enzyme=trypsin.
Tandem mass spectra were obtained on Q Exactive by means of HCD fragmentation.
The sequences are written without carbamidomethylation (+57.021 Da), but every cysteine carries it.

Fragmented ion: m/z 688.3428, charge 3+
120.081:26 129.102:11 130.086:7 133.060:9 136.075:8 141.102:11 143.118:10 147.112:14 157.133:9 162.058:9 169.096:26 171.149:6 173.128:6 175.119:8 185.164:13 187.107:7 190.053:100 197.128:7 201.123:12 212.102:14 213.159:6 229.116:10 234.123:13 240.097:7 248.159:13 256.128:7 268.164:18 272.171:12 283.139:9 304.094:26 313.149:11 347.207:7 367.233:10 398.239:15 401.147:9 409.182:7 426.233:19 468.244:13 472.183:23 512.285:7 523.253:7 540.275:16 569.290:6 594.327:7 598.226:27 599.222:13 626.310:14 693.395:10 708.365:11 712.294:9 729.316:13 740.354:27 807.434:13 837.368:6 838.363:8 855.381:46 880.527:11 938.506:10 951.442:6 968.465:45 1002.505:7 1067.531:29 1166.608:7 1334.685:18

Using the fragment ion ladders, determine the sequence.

The precursor at m/z 688.3428, charge 3+, has a neutral mass of 2062.007 Da.

y ions in order from the C-terminus, measured from water plus a proton (19.018):
y1 147.112: +128.094 = K
y2 248.159: +101.047 = T
y4 468.244: +220.085 = possibly G + Y (order not shown)
y5 569.290: +101.046 = T
y6 626.310: +57.020 = G
y7 740.354: +114.044 = N
y8 855.381: +115.027 = D
y9 968.465: +113.084 = L/I
y10 1067.531: +99.066 = V
y11 1166.608: +99.077 = V
y13 1334.685: +168.077 = possibly A + P (order not shown)
Last y ion to MH+: 728.33 = a gap, left open

Series: b; read from: N-terminus; start: a proton (1.007):
b1 190.053: +189.046 = M(+15.99) with the terminal +42.01
b2 304.094: +114.041 = N
b3 401.147: +97.053 = P
b4 472.183: +71.036 = A
b? 729.316: +257.133 = possibly A + W, or E + K, or R + T (order not shown)

Reading, N- to C-terminus: [Acetyl]-M[Oxidation]NPA[257.133][168.077]VVLDNGT[220.085]TK (unresolved stretches are given as masses). L stands for leucine or isoleucine, which have the same mass.

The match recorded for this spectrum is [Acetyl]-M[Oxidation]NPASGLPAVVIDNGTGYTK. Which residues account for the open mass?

SGL accounts for the 257.133 gap (calc. 257.138).
PA accounts for the 168.077 gap (calc. 168.090).
GY accounts for the 220.085 gap (calc. 220.085).
Its calculated mass is 2062.004 Da, and the precursor gives 2062.007.

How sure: 0.99
Fragment matches: 190.053 is b1; 855.381 is y8; 968.465 is y9; 1067.531 is y10; 740.354 is y7; 598.226 is b6-H2O; 169.096 is internal-PA; 304.094 is b2; 472.183 is b4; 426.233 is internal-PASGL; 268.164 is internal-GLP; 1334.685 is y13; 147.112 is y1; 626.310 is y6; 212.102 is internal-NP; 248.159 is y2; 729.316 is b7; 185.164 is internal-VI-CO; 468.244 is y4; 201.123 is internal-ID-CO; 129.102 is y1-H2O; 141.102 is internal-PA-CO; 313.149 is internal-PASG; 367.233 is internal-PAVV; 229.116 is internal-ID; 401.147 is b3; 283.139 is internal-NPA; 162.058 is a1; 712.294 is b7-NH3; 136.075 is imm Y; 1166.608 is y11; 240.097 is b2-CH4SO; 130.086 is y1-NH3; 256.128 is internal-PAS; 213.159 is internal-VI; 569.290 is y5; 837.368 is y8-H2O; 951.442 is y9-NH3